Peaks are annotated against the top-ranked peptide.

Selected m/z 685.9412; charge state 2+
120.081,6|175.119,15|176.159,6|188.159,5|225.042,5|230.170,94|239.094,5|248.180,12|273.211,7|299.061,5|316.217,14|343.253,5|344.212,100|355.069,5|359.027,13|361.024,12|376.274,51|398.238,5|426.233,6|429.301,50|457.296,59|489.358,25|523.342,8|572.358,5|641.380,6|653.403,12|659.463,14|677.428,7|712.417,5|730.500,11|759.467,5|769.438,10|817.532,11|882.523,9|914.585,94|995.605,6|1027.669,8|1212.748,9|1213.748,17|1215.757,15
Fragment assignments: 376.274 (y1 +K[+229.1629]) | 489.358 (y2 +L) | 659.463 (y4 +GI) | 730.500 (y5 +A) | 817.532 (y6 +S) | 914.585 (y7 +P) | 1027.669 (y8 +I) | 344.212 (b1 +[+229.1629]-N) | 457.296 (b2 +I) | 641.380 (b4 +PS) | 712.417 (b5 +A) | 769.438 (b6 +G) | 882.523 (b7 +I) | 995.605 (b8 +L) | 316.217 (a1) | 429.301 (a2) | 677.428 (parent-NH3++) | 426.233 (internal PSAGI) | 230.170 (intact tag)
Assignment: [+229.1629]-NIPSAGILK[+229.1629] (prob. 99%)
Modifications: a TMT 6/10/11-plex tag on the N-terminus and a TMT 6/10/11-plex tag on K9
Chemical formula: C57[13C]8H113N13[15N]2O16
Calculated monoisotopic mass: 1369.8699 Da
Backbone bonds with an ion: 8 of 8
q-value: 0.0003
Taxon: Drosophila melanogaster
Precursor neutral mass: 1369.868 Da
Stretches of unproven order: none

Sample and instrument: Species: Drosophila melanogaster. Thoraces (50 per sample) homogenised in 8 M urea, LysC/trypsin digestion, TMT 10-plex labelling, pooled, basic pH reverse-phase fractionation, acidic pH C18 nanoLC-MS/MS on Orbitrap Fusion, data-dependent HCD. Recorded for this sample: run type: fraction series; strain: w1118; material: thorax (skeletal muscle), male; mixed conditions: age 1 week and 8 weeks; fraction: 4. The digest was prepared with trypsin. Instrument: Orbitrap Fusion, HCD.